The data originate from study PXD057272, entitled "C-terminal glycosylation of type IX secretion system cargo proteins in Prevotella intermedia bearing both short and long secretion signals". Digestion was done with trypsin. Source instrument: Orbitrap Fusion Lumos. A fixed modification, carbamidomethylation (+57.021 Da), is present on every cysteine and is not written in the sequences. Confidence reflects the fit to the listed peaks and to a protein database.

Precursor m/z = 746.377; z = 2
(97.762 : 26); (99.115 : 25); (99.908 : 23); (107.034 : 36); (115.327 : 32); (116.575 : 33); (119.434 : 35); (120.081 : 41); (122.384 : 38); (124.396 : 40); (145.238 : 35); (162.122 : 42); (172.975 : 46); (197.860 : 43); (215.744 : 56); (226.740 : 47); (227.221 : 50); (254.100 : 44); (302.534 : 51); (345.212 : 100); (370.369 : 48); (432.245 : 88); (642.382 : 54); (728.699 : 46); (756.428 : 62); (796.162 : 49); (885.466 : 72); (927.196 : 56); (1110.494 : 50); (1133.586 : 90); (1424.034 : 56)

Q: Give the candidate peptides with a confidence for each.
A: NPFTFENPISPTK (99%)

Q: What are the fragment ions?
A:
* 120.08 = imm(F)
* 345.21 = y3
* 432.25 = y4
* 642.38 = y6
* 756.43 = y7
* 885.47 = y8
* 1133.59 = y10

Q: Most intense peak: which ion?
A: mz=345.212; ion=y3; description=the last 3 residues (PTK), charge 1+

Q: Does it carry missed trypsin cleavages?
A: It has none.

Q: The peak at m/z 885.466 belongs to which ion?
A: What appears at m/z 885.466 is y8, namely the last 8 residues (ENPISPTK), charge 1+.

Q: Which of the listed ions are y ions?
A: y3, y4, y6, y7, y8 and y10.